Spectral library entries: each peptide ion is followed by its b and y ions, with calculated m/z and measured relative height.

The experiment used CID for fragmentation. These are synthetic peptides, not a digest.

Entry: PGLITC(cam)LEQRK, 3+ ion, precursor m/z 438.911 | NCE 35
155.081/0.050 [b2]
216.140/0.010 [y3²⁺]
268.166/0.050 [b3]
303.214/0.020 [y2]
337.203/0.020 [y5²⁺]
381.250/0.030 [b4]
417.219/0.040 [y6²⁺]
431.272/0.060 [y3]
467.742/0.140 [y7²⁺]
482.297/0.010 [b5]
524.284/0.180 [y8²⁺]
560.315/0.090 [y4]
580.826/0.340 [y9²⁺]
584.811/0.020 [b10²⁺]
609.337/1.000 [y10²⁺]
642.328/0.040 [b6]
673.399/0.040 [y5]
833.430/0.010 [y6]
934.477/0.020 [y7]

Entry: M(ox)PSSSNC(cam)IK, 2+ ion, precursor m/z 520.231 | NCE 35
245.095/0.500 [b2]
260.197/0.214 [y2]
332.127/0.071 [b3]
420.228/0.286 [y3]
446.713/0.214 [y8²⁺]
506.192/0.143 [b5]
534.270/0.143 [y4]
621.302/0.357 [y5]
708.334/0.643 [y6]
780.265/0.143 [b7]
795.367/1.000 [y7]
892.419/0.286 [y8]
893.349/0.214 [b8]

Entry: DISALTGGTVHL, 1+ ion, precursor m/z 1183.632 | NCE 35
368.229/0.020 [y3]
387.187/0.010 [b4]
469.277/0.050 [y4]
500.271/0.040 [b5]
526.298/0.050 [y5]
583.320/0.200 [y6]
601.319/0.060 [b6]
658.341/0.030 [b7]
684.367/0.200 [y7]
715.362/0.050 [b8]
797.452/0.100 [y8]
816.410/0.110 [b9]
868.489/0.100 [y9]
915.478/0.080 [b10]
955.521/0.200 [y10]
1052.537/1.000 [b11]
1068.605/0.380 [y11]

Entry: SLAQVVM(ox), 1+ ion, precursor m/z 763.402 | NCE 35
265.122/0.070 [y2]
272.160/0.030 [b3]
364.190/0.170 [y3]
400.219/0.100 [b4]
492.249/0.280 [y4]
499.287/0.810 [b5]
563.286/0.380 [y5]
598.356/1.000 [b6]
676.370/0.020 [y6]

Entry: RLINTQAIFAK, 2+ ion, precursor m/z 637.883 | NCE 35
218.150/0.140 [y2]
270.192/0.020 [b2]
299.687/0.020 [b5²⁺]
363.716/0.020 [b6²⁺]
365.218/0.430 [y3]
383.277/0.040 [b3]
399.235/0.160 [b7²⁺]
446.748/0.070 [y8²⁺]
455.777/0.070 [b8²⁺]
478.302/0.110 [y4]
497.319/0.060 [b4]
503.290/0.010 [y9²⁺]
529.311/0.060 [b9²⁺]
549.340/0.090 [y5]
559.832/0.020 [y10²⁺]
564.830/0.040 [b10²⁺]
598.367/0.090 [b5]
677.398/0.040 [y6]
726.426/0.130 [b6]
778.446/0.030 [y7]
797.463/0.410 [b7]
892.489/0.050 [y8]
910.547/1.000 [b8]
1005.573/0.020 [y9]
1057.615/0.500 [b9]
1118.657/0.040 [y10]
1128.652/0.480 [b10]

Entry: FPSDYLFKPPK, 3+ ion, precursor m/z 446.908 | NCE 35
147.113/0.024 [y1]
244.166/0.012 [y2]
245.128/0.095 [b2]
308.694/0.024 [y5²⁺]
341.218/0.155 [y3]
365.237/0.024 [y6²⁺]
469.313/0.060 [y4]
504.282/0.036 [y8²⁺]
547.798/0.631 [y9²⁺]
548.279/0.476 [b9²⁺]
596.805/1.000 [b10²⁺]
610.251/0.107 [b5]
616.382/0.191 [y5]
723.335/0.071 [b6]
729.466/0.036 [y6]
870.403/0.012 [b7]

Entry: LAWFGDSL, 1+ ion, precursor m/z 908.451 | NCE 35
334.161/0.040 [y3]
371.208/0.160 [b3]
391.182/0.040 [y4]
518.276/0.230 [b4]
538.251/0.660 [y5]
575.298/0.130 [b5]
690.325/0.480 [b6]
724.330/1.000 [y6]
777.357/0.690 [b7]
795.367/0.050 [y7]

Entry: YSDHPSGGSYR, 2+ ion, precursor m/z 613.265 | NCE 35
362.175/0.030 [y7²⁺]
430.704/0.190 [y8²⁺]
482.236/0.020 [y4]
488.218/0.070 [y9²⁺]
503.188/0.330 [b4]
531.734/0.080 [y10²⁺]
539.257/0.070 [y5]
600.241/0.030 [b5]
626.289/0.060 [y6]
687.273/0.020 [b6]
723.342/1.000 [y7]
860.401/0.040 [y8]
975.428/0.020 [y9]
1051.412/0.020 [b10]

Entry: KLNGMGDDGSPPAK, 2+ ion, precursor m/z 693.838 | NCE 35
218.150/0.031 [y2]
242.186/0.047 [b2]
315.203/0.172 [y3]
356.229/0.062 [b3]
393.685/0.047 [y8²⁺]
412.255/1.000 [y4]
413.251/0.250 [b4]
416.187/0.047 [b8²⁺]
488.214/0.031 [b10²⁺]
499.287/0.141 [y5]
516.227/0.047 [y11²⁺]
544.291/0.219 [b5]
556.309/0.844 [y6]
573.248/0.016 [y12²⁺]
585.266/0.109 [b12²⁺]
601.313/0.953 [b6]
620.785/0.188 [b13²⁺]
629.790/0.172 [y13²⁺]
671.336/0.875 [y7]
716.340/0.406 [b7]
786.363/0.062 [y8]
831.367/0.750 [b8]
843.384/0.656 [y9]
888.388/0.047 [b9]
974.425/0.188 [y10]
975.420/0.844 [b10]
1031.446/0.312 [y11]
1072.473/0.109 [b11]
1145.489/0.688 [y12]
1240.563/0.281 [b13]
1258.573/0.531 [y13]

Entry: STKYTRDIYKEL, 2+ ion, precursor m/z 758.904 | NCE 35
317.182/0.010 [b3]
389.239/0.070 [y3]
480.245/0.020 [b4]
483.256/0.010 [b8²⁺]
552.303/0.070 [y4]
564.788/0.040 [b9²⁺]
581.293/0.010 [b5]
600.817/0.040 [y9²⁺]
628.835/0.550 [b10²⁺]
664.864/0.070 [y10²⁺]
665.387/0.110 [y5]
693.357/1.000 [b11²⁺]
715.388/0.150 [y11²⁺]
737.394/0.150 [b6]
780.414/0.010 [y6]
852.421/0.110 [b7]
936.515/0.020 [y7]
965.505/0.170 [b8]
1037.563/0.040 [y8]
1128.568/0.270 [b9]
1200.626/0.070 [y9]
1256.663/0.060 [b10]

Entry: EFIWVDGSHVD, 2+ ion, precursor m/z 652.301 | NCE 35
233.113/0.030 [y2]
277.118/0.160 [b2]
370.172/0.090 [y3]
390.202/0.130 [b3]
457.204/0.170 [y4]
514.226/0.380 [y5]
536.248/0.120 [b9²⁺]
576.282/0.140 [b4]
585.783/0.250 [b10²⁺]
587.780/0.070 [y10²⁺]
629.253/1.000 [y6]
675.350/0.120 [b5]
728.321/0.810 [y7]
790.377/0.070 [b6]
847.398/0.020 [b7]
914.400/0.980 [y8]
934.430/0.040 [b8]
1027.484/0.230 [y9]
1071.489/0.100 [b9]
1170.558/0.010 [b10]

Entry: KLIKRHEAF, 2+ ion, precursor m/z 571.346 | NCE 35
237.123/0.020 [y2]
242.186/0.050 [b2]
252.116/0.030 [y4²⁺]
320.237/0.010 [b5²⁺]
330.167/0.030 [y5²⁺]
355.270/0.130 [b3]
366.166/0.230 [y3]
388.766/0.030 [b6²⁺]
450.756/0.250 [y7²⁺]
453.288/0.540 [b7²⁺]
483.365/0.060 [b4]
488.806/0.850 [b8²⁺]
503.225/0.150 [y4]
507.298/0.790 [y8²⁺]
639.466/0.060 [b5]
659.326/0.210 [y5]
776.525/1.000 [b6]
787.421/0.480 [y6]
900.505/0.270 [y7]
976.605/0.060 [b8]
1013.589/0.340 [y8]

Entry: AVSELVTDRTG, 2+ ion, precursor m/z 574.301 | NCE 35
171.113/0.030 [b2]
177.087/0.090 [y2]
258.145/0.030 [b3]
333.188/0.110 [y3]
387.187/0.070 [b4]
445.733/0.010 [y8²⁺]
448.215/0.310 [y4]
486.261/0.380 [b9²⁺]
489.249/0.260 [y9²⁺]
500.271/0.370 [b5]
536.785/1.000 [b10²⁺]
538.783/0.040 [y10²⁺]
549.263/0.890 [y5]
599.340/0.380 [b6]
648.331/0.670 [y6]
700.388/0.150 [b7]
761.415/0.250 [y7]
815.415/0.080 [b8]
890.458/0.070 [y8]
971.516/0.550 [b9]
977.490/0.330 [y9]